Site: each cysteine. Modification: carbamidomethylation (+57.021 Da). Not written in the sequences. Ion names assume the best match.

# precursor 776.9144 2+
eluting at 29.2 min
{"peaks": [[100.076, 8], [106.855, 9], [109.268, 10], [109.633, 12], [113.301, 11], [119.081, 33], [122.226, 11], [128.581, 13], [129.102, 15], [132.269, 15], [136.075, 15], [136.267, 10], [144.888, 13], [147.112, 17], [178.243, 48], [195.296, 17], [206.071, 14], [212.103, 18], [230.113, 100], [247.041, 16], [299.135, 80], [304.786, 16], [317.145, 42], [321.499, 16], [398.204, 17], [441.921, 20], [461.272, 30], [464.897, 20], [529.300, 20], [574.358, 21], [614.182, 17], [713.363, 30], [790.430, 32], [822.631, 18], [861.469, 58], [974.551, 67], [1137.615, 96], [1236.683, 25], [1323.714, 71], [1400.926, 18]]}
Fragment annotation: 147.112 = y1 +K; 461.272 = y4 +KAD; 574.358 = y5 +I; 790.430 = y7 +SE; 861.469 = y8 +A; 974.551 = y9 +L; 1137.615 = y10 +Y; 1236.683 = y11 +V; 1323.714 = y12 +S; 230.113 = b2 +TQ; 317.145 = b3 +S; 129.102 = y1-H2O; 212.103 = b2-H2O; 299.135 = b3-H2O; 398.204 = b4-H2O; 136.075 = imm(Y)
Peptide call: TQSVYLASEIKADK [high]
Molecular formula: C68H113N17O24 | Calculated monoisotopic mass: 1551.8144 Da | Share of listed intensity explained: 63% | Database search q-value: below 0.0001 | Stretches of unproven order: T1-Q2, S8-E9, K11-D13

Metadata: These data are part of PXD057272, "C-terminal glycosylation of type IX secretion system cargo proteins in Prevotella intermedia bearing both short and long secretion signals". This sample is of Prevotella intermedia ATCC 25611 = DSM 20706 origin. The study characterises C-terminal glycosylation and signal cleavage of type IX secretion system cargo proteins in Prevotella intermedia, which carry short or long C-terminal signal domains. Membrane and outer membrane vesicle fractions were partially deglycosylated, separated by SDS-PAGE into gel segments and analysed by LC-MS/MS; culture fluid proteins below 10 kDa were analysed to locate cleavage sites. Protein cleavage by trypsin. Instrument: Orbitrap Fusion Lumos.